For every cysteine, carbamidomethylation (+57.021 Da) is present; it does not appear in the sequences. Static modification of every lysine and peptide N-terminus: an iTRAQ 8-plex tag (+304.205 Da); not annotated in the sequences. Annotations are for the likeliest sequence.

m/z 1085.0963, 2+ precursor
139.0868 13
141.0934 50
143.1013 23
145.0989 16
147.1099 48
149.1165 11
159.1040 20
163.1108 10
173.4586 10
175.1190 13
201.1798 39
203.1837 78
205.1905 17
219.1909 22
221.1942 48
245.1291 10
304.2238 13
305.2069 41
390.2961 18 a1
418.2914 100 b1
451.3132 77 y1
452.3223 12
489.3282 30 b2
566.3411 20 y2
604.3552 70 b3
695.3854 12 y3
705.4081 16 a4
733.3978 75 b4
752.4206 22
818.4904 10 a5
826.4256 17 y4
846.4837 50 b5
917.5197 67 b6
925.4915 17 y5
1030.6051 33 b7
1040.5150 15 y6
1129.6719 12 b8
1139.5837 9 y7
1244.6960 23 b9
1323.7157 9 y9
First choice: LADEIALVDVMEDK (0.99)
Elemental formula: C81[13C]14H161N21[15N]2O31S
Precursor mass error: -3.7 ppm
Explained intensity: 57%
Backbone bonds with an ion: 13 of 13
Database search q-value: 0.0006
Neutral mass: 2168.178 Da
Peptide ends: one end was not made by the enzyme
Order taken from the database: none

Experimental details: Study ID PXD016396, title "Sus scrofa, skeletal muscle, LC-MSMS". The sample comes from Sus scrofa domesticus. The sample: run type: fraction series; strain: Duroc x Landrace x Large White crossbred; material: longissimus dorsi skeletal muscle; multiplexed diets: control (1.31% lysine), lysine deficiency (0.83% lysine), lysine rescue, pooled reference; fraction: 8. Protease for the digest: trypsin. For these measurements the instrument was Orbitrap Fusion and fragmentation was done by HCD.